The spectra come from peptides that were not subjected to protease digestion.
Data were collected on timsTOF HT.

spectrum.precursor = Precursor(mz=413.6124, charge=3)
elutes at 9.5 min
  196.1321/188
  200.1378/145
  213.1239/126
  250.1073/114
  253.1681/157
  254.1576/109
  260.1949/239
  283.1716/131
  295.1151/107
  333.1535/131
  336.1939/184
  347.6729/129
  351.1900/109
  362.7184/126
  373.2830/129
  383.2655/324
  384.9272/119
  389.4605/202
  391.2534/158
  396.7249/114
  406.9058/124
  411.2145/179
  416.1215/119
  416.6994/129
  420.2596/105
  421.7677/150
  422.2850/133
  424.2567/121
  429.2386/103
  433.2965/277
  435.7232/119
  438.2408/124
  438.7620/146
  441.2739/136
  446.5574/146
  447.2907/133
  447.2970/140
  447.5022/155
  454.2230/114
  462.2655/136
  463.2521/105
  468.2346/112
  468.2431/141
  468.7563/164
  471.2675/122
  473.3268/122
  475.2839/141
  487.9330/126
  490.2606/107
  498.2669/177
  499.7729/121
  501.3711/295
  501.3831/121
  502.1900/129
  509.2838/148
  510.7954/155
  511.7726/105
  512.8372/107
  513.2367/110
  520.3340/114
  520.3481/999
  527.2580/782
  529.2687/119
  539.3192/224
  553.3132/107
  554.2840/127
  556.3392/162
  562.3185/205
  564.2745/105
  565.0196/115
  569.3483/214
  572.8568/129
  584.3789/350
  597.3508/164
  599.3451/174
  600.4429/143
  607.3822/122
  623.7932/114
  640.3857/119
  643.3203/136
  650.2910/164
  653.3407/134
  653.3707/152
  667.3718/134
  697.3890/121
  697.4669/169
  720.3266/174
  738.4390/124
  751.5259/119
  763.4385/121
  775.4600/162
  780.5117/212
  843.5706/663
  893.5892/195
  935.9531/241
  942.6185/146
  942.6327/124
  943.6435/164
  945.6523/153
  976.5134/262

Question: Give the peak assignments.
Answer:
- y2, 260.1949
- y3, 373.2830
- y4, 501.3711
- y5, 600.4429
- y7, 843.5706
- y7^2+, 422.2850
- y8, 942.6327
- y9^2+, 520.3481
- b2, 200.1378
- b7, 738.4390

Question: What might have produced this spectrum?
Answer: AKPVDKVKLIK
Estimated probability: 0.99

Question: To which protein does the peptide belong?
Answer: Large ribosomal subunit protein bL12m (Mrpl12, Q9DB15), residues 140 to 150.

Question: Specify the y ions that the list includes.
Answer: y2, y3, y4, y5, y7, y8 and y9.

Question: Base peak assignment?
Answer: The peak at m/z 520.3481 is the ion y9^2+, which here means the last 9 residues (PVDKVKLIK), charge 2+.

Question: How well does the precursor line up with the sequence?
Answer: The calculated m/z equals 413.6113; accordingly, the error equals +2.6 ppm.